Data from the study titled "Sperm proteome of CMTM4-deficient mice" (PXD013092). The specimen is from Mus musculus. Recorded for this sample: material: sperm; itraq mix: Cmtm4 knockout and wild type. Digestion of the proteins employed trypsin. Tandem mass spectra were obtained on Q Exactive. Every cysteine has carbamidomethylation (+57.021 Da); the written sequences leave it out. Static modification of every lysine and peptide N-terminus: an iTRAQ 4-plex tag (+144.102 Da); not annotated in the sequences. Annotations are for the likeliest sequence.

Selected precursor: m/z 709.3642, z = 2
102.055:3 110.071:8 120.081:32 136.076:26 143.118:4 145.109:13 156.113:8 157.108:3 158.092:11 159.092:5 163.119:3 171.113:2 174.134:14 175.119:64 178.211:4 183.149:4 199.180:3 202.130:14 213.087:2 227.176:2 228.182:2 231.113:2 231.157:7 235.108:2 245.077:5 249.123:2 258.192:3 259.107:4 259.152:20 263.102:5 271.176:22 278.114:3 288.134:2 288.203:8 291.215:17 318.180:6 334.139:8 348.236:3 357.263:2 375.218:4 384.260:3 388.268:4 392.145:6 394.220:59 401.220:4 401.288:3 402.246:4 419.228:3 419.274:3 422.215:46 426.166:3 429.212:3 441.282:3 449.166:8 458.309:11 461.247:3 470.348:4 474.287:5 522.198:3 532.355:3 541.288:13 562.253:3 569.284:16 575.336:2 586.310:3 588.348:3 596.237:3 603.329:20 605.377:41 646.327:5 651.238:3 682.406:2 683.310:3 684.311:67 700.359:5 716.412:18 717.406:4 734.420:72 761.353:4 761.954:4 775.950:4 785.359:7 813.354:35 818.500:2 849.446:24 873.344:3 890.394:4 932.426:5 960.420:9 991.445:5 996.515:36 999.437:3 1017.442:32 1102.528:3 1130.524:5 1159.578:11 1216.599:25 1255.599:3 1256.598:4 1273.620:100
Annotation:
y1 175.119
y2 288.203
y3 401.288
y4 458.309
y5 605.377
y6 734.420
y7 849.446
y8 996.515
y9 1159.578
y10 1216.599
b1 202.130
b2 259.152
b3 422.215
b4 569.284
b5 684.311
b6 813.354
b7 960.420
b8 1017.442
b9 1130.524
y1-H2O 157.108
y1-NH3 158.092
y2-NH3 271.176
y3-NH3 384.260
y4-NH3 441.282
y5-NH3 588.348
y6-H2O 716.412
b8-H2O 999.437
a1 174.134
a2 231.157
a3 394.220
a4 541.288
a6 785.359
a7 932.426
a9 1102.528
precursor-H2O++ 700.359
internal GI-CO 143.118
internal GI 171.113
internal II-CO 199.180
internal II 227.176
internal FD-CO 235.108
internal DE 245.077
internal FD 263.102
internal FGI 318.180
internal EFG 334.139
internal FDE 392.145
internal YFD 426.166
internal DEFG 449.166
imm(E) 102.055
imm(F) 120.081
imm(Y) 136.076
cleaved tag 145.109
Proposed sequence: GGYFDEFGIIR
P(correct): 0.99
PTMs: only the fixed ones | Elemental formula: C64[13C]3H96N15[15N]O18 | Calculated mass: 1416.7160 Da | Mass error: -1.5 ppm | Bond coverage: 10 of 10 | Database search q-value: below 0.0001 | Precursor neutral mass: 1416.714 Da | Stretches of unproven order: none